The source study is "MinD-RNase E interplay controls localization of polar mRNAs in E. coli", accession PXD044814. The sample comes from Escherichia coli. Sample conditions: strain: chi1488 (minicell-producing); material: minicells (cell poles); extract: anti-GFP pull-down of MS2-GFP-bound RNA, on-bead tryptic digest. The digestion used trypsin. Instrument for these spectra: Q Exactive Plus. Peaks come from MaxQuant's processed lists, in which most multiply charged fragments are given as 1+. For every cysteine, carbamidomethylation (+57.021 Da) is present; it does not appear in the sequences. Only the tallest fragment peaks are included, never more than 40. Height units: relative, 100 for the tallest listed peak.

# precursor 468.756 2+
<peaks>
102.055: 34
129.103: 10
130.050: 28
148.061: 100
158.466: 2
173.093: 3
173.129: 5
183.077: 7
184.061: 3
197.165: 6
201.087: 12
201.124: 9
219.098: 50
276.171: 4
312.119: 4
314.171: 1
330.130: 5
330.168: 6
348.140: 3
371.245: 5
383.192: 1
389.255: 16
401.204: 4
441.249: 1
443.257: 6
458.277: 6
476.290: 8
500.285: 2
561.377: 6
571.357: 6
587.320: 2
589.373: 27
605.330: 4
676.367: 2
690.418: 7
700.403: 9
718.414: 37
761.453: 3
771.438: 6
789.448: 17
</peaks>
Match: KFISIEAE, 99%
Modifications: none | Formula: C43H69N9O14 | Calculated mass: 935.4964 Da | Share of listed intensity explained: 89% | Bonds covered: 6 of 7 | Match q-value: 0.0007 | From protein: Large ribosomal subunit protein bL27 (rpmA, P0A7M0) | Taxon: Escherichia coli | Measured neutral mass: 935.497 Da | Order not shown by the fragments: K1-F2
What each peak is:
148.06: y1
219.10: y2
348.14: y3
276.17: b2
389.26: b3
476.29: b4
589.37: b5
718.41: b6
789.45: b7
130.05: y1-18
201.09: y2-18
330.13: y3-18
371.25: b3-18
458.28: b4-18
571.36: b5-18
700.40: b6-18
771.44: b7-18
561.38: a5
690.42: a6
761.45: a7
173.13: internal-IS-28
201.12: internal-IS
314.17: internal-IEA
330.17: internal-SIE
401.20: internal-SIEA
102.06: imm. E